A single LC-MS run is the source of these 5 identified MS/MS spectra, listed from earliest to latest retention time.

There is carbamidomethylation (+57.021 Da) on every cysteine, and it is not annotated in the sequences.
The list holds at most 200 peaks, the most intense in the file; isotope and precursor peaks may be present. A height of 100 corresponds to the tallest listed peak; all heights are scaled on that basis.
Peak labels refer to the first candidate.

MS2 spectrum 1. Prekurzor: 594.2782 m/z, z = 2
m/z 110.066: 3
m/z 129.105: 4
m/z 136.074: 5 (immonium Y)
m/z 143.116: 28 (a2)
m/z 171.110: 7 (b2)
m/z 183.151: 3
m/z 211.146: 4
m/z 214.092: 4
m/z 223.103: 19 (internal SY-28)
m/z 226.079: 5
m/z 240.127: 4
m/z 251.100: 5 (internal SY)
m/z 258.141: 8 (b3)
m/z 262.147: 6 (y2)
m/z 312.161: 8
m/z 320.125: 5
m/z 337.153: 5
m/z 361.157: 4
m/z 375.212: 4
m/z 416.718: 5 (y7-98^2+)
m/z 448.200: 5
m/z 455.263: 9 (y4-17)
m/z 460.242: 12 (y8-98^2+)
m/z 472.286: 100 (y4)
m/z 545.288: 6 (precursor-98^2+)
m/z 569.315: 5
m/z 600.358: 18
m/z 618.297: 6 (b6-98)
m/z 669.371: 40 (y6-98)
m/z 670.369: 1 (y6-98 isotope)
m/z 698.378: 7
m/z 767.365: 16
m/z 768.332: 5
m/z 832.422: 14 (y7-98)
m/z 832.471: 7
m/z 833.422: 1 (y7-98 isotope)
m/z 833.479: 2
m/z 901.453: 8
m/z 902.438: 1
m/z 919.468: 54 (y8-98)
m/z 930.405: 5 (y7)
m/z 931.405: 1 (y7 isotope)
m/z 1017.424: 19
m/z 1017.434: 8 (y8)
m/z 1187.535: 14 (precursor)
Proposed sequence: GISYS[Phospho]QPLSR, probability 0.90
Monoisotopic mass: 1186.5384 Da
Precursor mass error: +2.9 ppm
Intensity explained: 71%

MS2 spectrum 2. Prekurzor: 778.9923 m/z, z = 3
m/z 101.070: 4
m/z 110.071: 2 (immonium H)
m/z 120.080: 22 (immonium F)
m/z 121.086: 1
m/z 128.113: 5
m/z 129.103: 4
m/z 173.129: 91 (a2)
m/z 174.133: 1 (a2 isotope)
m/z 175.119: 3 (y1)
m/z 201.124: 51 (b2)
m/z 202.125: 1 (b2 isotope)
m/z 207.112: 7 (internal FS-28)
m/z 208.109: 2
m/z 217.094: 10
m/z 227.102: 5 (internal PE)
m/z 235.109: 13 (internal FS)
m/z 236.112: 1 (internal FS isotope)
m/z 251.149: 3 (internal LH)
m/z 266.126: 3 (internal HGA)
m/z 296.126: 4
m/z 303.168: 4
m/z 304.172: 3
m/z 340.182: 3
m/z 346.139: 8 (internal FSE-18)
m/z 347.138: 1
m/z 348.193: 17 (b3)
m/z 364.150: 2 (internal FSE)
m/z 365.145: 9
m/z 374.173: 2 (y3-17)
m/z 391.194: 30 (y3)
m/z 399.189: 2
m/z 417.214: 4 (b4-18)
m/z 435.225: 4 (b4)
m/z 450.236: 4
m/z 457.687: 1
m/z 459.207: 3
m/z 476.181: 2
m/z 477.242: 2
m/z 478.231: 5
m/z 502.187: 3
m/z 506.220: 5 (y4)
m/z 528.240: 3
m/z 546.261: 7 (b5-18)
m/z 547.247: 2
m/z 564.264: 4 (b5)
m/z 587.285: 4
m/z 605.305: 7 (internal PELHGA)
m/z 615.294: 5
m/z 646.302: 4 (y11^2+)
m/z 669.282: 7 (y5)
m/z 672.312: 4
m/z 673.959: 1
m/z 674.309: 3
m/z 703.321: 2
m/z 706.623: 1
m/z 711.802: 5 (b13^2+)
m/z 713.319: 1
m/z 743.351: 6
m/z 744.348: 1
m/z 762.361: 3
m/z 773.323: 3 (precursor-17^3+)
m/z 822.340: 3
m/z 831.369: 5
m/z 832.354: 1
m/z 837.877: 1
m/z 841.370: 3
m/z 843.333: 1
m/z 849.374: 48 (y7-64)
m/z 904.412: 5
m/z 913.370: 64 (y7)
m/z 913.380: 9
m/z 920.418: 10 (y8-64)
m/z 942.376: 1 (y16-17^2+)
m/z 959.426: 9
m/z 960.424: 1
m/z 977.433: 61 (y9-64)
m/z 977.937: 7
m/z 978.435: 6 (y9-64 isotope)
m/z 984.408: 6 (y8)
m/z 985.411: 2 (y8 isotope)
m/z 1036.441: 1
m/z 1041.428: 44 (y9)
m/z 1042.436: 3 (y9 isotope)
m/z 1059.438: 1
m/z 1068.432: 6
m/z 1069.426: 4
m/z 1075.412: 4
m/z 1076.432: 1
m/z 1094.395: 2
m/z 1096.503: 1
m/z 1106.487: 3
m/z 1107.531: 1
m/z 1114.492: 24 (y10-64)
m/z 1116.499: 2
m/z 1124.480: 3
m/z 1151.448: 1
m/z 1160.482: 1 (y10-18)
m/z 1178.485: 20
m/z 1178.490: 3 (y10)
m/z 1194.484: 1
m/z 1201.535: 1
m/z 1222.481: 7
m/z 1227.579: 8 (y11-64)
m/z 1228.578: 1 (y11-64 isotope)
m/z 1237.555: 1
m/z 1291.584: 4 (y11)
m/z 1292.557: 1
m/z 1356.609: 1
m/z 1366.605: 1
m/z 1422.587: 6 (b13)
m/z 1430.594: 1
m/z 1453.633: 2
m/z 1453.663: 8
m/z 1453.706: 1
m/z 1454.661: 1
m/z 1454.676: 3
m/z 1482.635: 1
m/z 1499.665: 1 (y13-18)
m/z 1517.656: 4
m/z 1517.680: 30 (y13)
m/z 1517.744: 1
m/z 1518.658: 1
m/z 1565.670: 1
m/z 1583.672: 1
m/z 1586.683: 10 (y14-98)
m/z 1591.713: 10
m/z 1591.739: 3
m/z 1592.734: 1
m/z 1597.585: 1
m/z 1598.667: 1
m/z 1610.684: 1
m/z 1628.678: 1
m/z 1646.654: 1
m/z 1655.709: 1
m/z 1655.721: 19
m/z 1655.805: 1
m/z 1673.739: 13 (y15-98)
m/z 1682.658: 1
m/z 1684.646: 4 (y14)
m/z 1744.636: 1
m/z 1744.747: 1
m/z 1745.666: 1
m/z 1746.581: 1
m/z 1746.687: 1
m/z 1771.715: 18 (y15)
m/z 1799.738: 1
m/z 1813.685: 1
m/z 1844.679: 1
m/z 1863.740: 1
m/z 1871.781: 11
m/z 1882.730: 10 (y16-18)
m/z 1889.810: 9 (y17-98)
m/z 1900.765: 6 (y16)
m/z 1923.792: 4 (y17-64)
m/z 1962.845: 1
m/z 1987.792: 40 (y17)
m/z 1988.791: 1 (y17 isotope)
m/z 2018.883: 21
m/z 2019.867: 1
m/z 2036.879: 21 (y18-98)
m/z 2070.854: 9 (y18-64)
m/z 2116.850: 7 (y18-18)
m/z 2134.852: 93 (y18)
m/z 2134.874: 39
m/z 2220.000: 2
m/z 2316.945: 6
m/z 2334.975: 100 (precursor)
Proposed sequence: TVFSESS[Phospho]PELHGAPM[Oxidation]YDSER, probability 0.90; TVFSES[Phospho]SPELHGAPM[Oxidation]YDSER, probability 0.05
The peaks do not settle the modification site.
Monoisotopic mass: 2333.9512 Da
Precursor mass error: +1.7 ppm
Intensity explained: 73%
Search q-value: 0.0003

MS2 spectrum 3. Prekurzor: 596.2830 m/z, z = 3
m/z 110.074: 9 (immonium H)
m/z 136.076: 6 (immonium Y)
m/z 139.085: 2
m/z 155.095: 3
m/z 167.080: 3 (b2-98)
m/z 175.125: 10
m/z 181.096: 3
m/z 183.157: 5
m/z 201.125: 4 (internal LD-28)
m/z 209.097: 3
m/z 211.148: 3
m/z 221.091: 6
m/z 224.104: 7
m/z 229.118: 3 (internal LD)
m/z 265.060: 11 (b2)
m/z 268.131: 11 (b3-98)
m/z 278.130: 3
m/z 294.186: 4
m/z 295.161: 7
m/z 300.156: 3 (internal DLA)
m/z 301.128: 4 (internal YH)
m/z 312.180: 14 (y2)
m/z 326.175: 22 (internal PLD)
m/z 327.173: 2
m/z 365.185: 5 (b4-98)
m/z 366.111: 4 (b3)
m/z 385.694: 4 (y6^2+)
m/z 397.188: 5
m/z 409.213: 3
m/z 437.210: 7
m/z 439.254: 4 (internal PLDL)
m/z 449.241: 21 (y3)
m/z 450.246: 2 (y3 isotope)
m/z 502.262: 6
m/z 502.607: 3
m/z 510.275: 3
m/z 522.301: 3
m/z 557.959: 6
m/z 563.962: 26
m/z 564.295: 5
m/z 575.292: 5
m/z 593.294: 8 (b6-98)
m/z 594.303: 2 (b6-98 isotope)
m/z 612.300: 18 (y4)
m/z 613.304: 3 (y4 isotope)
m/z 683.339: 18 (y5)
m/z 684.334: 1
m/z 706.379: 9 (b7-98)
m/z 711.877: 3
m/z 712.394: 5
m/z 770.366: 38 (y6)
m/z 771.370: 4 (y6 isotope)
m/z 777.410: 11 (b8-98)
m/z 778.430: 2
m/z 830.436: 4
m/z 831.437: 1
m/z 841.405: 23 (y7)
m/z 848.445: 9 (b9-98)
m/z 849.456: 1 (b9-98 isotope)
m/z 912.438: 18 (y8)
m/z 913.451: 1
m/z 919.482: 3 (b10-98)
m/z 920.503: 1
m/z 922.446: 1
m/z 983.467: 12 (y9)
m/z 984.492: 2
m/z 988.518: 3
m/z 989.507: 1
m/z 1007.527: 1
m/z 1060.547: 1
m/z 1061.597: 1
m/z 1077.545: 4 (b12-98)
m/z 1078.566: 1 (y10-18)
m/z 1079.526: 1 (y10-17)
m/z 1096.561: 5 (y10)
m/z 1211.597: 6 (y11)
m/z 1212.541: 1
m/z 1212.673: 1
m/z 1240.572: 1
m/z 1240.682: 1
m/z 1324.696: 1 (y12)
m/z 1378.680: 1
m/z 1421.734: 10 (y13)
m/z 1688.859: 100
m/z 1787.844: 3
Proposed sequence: S[Phospho]PTPLDLAAASAYHHR, probability 0.98
Monoisotopic mass: 1785.8199 Da
Precursor mass error: +4.0 ppm
Intensity explained: 56%
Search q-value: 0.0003

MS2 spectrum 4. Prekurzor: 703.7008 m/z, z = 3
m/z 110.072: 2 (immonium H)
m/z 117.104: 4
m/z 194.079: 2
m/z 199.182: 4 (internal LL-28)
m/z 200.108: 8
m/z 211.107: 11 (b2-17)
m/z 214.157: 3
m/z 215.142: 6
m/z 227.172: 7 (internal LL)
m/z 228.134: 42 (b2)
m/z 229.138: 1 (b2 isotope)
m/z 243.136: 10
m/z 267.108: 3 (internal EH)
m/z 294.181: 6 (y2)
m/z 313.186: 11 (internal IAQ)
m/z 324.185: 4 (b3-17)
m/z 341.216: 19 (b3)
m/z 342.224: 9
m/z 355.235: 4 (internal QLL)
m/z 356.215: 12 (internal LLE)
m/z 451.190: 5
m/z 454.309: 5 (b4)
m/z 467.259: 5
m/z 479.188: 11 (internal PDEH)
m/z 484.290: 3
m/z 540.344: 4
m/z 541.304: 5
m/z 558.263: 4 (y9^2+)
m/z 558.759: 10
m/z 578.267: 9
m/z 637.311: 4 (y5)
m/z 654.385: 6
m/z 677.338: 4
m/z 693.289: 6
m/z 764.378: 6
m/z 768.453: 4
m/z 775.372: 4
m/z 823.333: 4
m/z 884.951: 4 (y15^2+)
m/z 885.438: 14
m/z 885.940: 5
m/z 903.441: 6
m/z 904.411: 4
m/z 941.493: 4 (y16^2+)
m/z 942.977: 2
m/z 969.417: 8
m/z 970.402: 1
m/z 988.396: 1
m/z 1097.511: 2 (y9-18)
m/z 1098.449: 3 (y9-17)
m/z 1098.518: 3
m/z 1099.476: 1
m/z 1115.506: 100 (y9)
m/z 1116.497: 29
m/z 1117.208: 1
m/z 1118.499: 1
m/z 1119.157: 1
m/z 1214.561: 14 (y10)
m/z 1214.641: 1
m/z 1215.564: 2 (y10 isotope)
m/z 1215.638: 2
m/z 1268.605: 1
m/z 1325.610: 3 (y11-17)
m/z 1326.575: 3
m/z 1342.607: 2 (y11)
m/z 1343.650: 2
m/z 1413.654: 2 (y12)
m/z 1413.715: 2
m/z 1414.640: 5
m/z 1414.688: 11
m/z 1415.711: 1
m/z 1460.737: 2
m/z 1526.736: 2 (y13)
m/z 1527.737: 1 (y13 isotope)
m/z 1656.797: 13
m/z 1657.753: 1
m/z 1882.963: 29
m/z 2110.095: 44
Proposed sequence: VQLLEIAQVPDEHVDEFK, probability 0.99
Monoisotopic mass: 2108.0790 Da
Precursor mass error: +0.8 ppm
Intensity explained: 48%
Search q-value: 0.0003

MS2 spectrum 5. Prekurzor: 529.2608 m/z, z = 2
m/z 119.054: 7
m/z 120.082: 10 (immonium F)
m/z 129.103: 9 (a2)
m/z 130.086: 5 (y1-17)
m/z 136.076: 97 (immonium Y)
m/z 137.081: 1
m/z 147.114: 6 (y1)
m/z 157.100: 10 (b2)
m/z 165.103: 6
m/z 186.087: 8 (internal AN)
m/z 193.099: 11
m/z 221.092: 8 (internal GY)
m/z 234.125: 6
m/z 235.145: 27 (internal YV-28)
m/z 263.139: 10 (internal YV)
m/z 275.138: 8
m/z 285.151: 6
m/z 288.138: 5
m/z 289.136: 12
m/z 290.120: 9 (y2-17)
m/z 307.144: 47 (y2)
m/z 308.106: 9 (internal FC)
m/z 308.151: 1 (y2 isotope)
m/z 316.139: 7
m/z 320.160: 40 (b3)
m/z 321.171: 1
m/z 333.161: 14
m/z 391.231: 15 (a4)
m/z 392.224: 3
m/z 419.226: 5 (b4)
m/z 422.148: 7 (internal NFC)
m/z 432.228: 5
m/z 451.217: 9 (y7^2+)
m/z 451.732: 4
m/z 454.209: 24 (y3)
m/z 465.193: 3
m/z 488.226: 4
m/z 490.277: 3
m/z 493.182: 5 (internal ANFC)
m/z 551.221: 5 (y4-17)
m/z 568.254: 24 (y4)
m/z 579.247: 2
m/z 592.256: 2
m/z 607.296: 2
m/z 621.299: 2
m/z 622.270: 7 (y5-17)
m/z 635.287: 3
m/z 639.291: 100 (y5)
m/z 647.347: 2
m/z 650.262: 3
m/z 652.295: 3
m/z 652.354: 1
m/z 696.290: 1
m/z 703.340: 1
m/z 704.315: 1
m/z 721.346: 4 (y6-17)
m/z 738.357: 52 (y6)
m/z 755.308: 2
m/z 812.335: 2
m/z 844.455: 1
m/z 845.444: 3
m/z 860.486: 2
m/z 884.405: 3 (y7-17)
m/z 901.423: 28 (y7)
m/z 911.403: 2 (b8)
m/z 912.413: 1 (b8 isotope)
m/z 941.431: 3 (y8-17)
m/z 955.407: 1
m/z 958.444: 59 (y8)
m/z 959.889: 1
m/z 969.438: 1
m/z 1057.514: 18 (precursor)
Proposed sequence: VGYVANFCK, probability 0.99
Monoisotopic mass: 1056.5063 Da
Precursor mass error: +0.8 ppm
Intensity explained: 82%
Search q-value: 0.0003

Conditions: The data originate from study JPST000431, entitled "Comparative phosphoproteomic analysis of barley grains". The protease here was trypsin. The data come from TripleTOF 5600.